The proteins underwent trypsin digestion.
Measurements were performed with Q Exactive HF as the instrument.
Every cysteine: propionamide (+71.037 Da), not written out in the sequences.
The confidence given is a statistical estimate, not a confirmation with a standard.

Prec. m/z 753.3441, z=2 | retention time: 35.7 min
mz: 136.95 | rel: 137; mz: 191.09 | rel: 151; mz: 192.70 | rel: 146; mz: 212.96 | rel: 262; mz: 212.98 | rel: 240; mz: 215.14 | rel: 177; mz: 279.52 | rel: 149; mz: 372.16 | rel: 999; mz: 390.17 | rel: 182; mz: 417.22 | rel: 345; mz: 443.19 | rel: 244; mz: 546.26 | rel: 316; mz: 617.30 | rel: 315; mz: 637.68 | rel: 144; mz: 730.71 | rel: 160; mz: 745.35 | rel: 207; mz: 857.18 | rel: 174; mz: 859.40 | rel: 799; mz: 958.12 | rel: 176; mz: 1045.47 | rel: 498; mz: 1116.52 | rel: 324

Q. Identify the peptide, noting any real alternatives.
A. ELM(ox)AWNQAENQR, 0.99

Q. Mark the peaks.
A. {"y3": 417.22, "y4": 546.26, "y5": 617.30, "y6": 745.35, "y7": 859.40, "y8": 1045.47, "y9": 1116.52, "b3": 390.17, "b3-H2O": 372.16, "b4-H2O": 443.19, "a2": 215.14}

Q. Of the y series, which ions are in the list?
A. y3, y4, y5, y6, y7, y8 and y9.

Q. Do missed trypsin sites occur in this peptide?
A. No missed cleavages.

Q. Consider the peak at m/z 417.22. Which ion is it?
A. m/z: 417.22 | Ion: y3 | Description: the last 3 residues (NQR), charge 1+